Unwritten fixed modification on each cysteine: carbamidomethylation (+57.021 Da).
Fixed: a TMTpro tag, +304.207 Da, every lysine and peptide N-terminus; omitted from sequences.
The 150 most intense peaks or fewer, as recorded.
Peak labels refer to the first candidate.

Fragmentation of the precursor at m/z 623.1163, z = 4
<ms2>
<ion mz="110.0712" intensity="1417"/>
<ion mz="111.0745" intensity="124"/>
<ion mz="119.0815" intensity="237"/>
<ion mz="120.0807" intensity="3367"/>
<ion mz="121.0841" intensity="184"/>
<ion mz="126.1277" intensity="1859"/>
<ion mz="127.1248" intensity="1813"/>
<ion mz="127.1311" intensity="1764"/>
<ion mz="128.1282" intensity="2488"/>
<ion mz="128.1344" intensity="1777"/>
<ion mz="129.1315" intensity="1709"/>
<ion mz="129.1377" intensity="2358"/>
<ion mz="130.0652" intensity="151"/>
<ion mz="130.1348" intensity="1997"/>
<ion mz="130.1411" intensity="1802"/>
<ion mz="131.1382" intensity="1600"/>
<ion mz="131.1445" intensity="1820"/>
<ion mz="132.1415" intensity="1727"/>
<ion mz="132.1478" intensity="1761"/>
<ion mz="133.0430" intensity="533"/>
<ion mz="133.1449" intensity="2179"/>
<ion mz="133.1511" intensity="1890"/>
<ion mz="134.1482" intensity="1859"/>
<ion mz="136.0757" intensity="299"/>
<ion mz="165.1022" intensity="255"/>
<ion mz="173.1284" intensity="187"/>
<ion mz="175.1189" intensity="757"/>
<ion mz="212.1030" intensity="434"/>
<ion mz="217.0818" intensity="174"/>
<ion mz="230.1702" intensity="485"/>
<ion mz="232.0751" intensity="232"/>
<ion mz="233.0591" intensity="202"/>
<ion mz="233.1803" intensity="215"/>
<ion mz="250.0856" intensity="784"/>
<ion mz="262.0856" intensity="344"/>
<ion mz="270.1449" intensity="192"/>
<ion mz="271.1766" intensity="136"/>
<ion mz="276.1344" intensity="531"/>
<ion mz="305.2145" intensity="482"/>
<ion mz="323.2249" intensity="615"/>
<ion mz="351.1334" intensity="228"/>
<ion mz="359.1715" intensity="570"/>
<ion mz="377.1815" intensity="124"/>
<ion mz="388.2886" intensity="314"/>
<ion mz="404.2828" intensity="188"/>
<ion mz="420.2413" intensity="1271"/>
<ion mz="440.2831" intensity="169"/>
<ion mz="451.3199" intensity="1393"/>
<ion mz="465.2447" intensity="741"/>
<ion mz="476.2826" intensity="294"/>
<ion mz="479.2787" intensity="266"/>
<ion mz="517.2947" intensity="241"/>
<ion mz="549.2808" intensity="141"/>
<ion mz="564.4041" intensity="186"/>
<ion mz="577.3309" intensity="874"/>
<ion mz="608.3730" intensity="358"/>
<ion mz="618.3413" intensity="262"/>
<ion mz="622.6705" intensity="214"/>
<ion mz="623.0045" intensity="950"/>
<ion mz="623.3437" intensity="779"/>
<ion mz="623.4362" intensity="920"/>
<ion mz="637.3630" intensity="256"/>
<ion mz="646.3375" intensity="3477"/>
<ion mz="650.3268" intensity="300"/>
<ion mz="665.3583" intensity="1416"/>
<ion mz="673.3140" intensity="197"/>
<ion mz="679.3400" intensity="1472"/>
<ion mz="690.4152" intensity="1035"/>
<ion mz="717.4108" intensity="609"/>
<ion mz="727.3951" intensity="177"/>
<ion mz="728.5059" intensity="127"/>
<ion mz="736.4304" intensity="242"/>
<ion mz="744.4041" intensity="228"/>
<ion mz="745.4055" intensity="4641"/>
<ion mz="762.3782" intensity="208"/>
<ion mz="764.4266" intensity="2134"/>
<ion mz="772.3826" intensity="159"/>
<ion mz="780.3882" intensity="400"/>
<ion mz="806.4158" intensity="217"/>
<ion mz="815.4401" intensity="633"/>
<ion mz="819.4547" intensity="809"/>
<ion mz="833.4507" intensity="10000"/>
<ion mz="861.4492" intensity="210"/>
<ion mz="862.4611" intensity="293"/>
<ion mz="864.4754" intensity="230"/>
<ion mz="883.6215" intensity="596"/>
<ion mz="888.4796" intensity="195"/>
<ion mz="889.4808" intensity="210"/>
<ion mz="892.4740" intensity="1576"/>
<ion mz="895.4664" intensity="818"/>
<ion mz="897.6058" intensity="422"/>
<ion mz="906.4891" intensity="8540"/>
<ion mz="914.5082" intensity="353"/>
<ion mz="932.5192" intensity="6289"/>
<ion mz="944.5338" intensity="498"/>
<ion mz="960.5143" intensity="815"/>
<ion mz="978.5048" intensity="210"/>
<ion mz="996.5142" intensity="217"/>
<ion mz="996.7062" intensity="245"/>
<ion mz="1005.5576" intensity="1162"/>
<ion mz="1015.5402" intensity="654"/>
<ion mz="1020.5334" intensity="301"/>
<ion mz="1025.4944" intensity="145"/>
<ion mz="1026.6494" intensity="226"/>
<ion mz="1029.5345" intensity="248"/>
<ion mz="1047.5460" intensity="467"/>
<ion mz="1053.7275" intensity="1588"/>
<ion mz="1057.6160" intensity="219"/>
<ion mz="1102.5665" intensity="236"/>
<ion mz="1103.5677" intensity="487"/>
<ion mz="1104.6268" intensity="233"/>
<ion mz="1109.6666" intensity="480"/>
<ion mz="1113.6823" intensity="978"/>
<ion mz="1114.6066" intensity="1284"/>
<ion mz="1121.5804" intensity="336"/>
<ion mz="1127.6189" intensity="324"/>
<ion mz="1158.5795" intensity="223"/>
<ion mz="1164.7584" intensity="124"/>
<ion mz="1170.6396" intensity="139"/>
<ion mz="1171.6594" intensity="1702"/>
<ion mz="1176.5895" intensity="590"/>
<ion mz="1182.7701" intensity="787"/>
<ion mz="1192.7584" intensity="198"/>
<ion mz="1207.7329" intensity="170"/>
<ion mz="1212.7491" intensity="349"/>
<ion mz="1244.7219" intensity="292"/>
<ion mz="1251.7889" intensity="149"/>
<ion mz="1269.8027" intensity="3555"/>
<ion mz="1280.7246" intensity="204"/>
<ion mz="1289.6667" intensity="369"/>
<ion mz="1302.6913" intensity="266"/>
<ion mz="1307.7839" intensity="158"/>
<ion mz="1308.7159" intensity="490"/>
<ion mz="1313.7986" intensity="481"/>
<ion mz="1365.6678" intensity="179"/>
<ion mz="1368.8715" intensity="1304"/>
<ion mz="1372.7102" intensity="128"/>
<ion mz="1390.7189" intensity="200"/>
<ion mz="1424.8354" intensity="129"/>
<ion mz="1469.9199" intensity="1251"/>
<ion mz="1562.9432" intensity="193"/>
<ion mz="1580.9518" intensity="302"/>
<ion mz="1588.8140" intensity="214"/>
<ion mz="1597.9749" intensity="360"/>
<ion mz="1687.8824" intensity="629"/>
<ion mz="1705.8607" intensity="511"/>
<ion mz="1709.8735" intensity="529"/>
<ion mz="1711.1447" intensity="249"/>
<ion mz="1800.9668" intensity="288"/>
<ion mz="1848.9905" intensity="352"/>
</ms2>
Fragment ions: 451.3199 y1, 883.6215 y2, 996.7062 y3, 1053.7275 y4, 1182.7701 y5, 1269.8027 y6, 1368.8715 y7, 1469.9199 y8, 1597.9749 y9, 420.2413 b1, 517.2947 b2, 646.3375 b3, 745.4055 b4, 892.4740 b5, 1020.5334 b6, 1121.5804 b7, 1164.7584 y5-H2O, 1251.7889 y6-H2O, 1580.9518 y9-NH3, 727.3951 b4-H2O, 1103.5677 b7-H2O, 1289.6667 b9-H2O, 1588.8140 b12-H2O, 618.3413 a3, 717.4108 a4, 864.4754 a5, 359.1715 FQT-H2O internal, 377.1815 FQT internal, 120.0807 immonium F, 305.2145 tag ion, 126.1277 tag reporter, 127.1248 tag reporter, 127.1311 tag reporter, 128.1282 tag reporter, 128.1344 tag reporter, 129.1315 tag reporter, 129.1377 tag reporter, 130.1348 tag reporter, 130.1411 tag reporter, 131.1382 tag reporter, 131.1445 tag reporter, 132.1415 tag reporter, 132.1478 tag reporter, 133.1449 tag reporter, 133.1511 tag reporter, 134.1482 tag reporter, 121.0841 immonium F iso1
Top hit: DPEVFQTVSEGLKK
ID confidence: very high
PTMs: only the fixed ones
Error: +0.1 ppm
Intensity explained: 47%
Backbone bonds with an ion: 13 of 13
Residues the ladder does not order: none

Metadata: The biological material was derived from Rattus norvegicus. Sample details: material: hippocampus; time: young adult (8 weeks old at start); tmt mix: ethanol gavage and water gavage rats; fraction: 6. The digesting enzyme was trypsin. Data were collected on Q Exactive HF.